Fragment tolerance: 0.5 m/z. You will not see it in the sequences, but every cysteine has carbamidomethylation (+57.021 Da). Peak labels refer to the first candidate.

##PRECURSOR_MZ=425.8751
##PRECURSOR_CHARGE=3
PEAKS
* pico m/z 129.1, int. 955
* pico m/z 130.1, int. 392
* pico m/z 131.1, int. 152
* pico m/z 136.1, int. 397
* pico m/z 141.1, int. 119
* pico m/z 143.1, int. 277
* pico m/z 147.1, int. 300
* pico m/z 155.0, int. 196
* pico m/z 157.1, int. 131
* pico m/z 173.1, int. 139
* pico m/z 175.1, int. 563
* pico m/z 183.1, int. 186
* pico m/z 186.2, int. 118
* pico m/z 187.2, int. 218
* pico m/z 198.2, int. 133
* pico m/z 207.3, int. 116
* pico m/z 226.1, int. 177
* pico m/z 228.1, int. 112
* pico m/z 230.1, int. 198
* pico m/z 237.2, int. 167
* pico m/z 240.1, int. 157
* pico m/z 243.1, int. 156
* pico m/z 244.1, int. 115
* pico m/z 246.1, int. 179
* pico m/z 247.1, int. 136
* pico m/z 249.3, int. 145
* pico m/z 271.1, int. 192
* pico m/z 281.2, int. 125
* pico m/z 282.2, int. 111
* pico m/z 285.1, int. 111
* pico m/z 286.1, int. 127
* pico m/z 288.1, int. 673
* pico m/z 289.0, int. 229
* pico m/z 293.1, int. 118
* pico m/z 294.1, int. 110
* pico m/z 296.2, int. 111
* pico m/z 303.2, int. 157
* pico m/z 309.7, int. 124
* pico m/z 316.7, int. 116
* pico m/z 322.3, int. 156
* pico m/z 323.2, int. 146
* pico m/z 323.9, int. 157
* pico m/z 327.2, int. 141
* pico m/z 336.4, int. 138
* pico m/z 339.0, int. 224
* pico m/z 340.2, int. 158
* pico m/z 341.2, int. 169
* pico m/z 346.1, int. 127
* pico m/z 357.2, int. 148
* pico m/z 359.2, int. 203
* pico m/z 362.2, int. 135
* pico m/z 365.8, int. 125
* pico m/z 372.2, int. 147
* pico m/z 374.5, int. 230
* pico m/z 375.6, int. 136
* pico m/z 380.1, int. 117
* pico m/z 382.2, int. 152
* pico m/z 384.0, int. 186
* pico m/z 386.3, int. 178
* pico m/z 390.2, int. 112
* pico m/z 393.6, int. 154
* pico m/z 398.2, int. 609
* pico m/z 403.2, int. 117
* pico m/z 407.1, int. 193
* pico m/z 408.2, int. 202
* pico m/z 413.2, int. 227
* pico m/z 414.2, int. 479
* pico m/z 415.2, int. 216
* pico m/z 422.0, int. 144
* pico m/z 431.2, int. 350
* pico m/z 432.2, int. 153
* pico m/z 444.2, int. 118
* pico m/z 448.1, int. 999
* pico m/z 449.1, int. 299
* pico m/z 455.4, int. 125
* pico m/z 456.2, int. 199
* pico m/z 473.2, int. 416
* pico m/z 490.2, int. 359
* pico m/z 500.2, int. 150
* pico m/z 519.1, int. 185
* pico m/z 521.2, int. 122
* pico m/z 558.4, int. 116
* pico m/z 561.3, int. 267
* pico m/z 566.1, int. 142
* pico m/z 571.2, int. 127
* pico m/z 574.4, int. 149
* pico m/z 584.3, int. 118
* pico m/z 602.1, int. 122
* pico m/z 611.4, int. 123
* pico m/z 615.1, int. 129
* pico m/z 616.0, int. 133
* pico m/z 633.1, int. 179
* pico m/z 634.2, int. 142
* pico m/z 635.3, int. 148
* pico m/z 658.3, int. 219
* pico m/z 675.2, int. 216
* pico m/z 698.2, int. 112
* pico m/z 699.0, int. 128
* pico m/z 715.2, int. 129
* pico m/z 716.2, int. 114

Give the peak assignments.
175.1 → y1 +R
288.1 → y2 +L
448.1 → y3 +C
561.3 → y4 +L
675.2 → y5 +N
574.4 → y9(2+)
243.1 → b2 +KN
473.2 → b4 +DD
715.2 → b6 +QN
157.1 → y1-H2O
226.1 → b2-NH3
449.1 → y3 13C

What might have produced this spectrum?
KNDDQNLCLR
Confidence in the match: high
Could also be: none

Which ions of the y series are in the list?
y1, y2, y3, y4, y5 and y9.

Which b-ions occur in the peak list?
b2, b4 and b6.

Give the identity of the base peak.
m/z 448.1 is identified as y3, representing the last 3 residues (CLR), charge 1+.

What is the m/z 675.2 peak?
Ion y5 is the peak at m/z 675.2: the last 5 residues (NLCLR), charge 1+.